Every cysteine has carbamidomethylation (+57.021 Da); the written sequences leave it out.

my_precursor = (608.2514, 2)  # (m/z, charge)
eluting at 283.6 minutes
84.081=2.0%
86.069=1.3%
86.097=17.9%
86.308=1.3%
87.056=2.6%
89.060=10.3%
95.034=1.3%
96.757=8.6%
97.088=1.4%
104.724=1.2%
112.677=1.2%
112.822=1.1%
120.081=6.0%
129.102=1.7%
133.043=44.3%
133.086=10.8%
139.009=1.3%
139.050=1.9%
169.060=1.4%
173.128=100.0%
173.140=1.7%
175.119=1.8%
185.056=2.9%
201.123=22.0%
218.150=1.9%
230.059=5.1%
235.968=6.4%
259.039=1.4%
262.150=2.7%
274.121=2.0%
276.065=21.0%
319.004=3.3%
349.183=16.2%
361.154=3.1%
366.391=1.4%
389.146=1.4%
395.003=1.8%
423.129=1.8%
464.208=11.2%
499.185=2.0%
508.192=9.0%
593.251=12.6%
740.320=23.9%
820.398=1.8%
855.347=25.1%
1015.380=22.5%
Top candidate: SLCDFEDSSR
Certainty: secure
Other possibilities: none
Mods: only the fixed ones
Theoretical neutral mass: 1214.4874 Da
Mass error: +0.7 ppm
Matched intensity: 81%
Cleavages seen: 8 of 9
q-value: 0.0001
Protein: MAM domain-containing protein (TRIADDRAFT_64188, B3S5U0)
Position in protein: 691-700
Measured neutral mass: 1214.488 Da
Stretches of unproven order: S1-L2
Fragment matches: immonium L/I = 86.097, immonium F = 120.081, immonium C(cam) = 133.043, a2 = 173.128, y1 = 175.119, b2 = 201.123, y2 = 262.150, int LC = 274.121, int CD = 276.065, y3 = 349.183, b3 = 361.154, int LCD = 389.146, y4 = 464.208, y8-H2O(2+) = 499.185, y8(2+) = 508.192, y5 = 593.251, y6 = 740.320, y7 = 855.347, y8 = 1015.380

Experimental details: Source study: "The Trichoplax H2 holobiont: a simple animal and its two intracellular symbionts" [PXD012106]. Species: Trichoplax sp. H2. Sample conditions: material: whole animals. enzyme=trypsin. Setup: Q Exactive, HCD.